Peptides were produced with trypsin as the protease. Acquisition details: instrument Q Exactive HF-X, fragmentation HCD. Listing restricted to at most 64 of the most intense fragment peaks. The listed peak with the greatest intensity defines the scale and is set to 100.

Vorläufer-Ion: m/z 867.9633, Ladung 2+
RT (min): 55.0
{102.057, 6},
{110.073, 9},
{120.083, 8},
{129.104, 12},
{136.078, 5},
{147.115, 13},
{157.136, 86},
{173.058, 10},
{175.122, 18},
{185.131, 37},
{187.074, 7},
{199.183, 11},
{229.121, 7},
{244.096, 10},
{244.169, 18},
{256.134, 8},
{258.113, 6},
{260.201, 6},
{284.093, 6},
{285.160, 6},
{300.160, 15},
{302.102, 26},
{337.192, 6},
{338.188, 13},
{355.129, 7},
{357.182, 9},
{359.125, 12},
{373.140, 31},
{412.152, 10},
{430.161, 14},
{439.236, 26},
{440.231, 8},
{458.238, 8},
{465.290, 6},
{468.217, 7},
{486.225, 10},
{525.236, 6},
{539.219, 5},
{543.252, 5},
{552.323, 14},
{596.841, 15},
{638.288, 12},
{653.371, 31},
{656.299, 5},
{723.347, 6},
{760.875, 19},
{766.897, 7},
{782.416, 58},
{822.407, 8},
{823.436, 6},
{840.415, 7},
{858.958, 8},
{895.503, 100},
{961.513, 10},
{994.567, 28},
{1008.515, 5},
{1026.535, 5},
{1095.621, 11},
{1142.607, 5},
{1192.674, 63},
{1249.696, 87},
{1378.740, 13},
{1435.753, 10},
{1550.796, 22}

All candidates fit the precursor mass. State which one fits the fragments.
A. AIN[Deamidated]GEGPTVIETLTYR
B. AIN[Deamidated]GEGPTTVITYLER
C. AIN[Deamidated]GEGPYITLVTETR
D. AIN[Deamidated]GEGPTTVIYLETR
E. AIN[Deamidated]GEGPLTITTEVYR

A fits best.

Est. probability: 99%
Fragment assignments: 175.122 y1, 338.188 y2, 439.236 y3, 552.323 y4, 653.371 y5, 782.416 y6, 895.503 y7, 994.567 y8, 1095.621 y9, 1192.674 y10, 596.841 y10 2+, 1249.696 y11, 1378.740 y12, 1435.753 y13, 1550.796 y14, 185.131 b2, 300.160 b3, 357.182 b4, 486.225 b5, 543.252 b6, 840.415 b9, 766.897 y14-H2O 2+, 823.436 y15-H2O 2+, 468.217 b5-H2O, 525.236 b6-H2O, 723.347 b8-H2O, 822.407 b9-H2O, 157.136 a2, 858.958 prec-H2O 2+, 173.058 int. N[Deamidated]G, 187.074 int. GE, 229.121 int. IN[Deamidated], 244.096 int. GEG, 256.134 int. GPT, 284.093 int. N[Deamidated]GE-H2O, 302.102 int. N[Deamidated]GE, 359.125 int. N[Deamidated]GEG, 102.057 E immonium, 136.078 Y immonium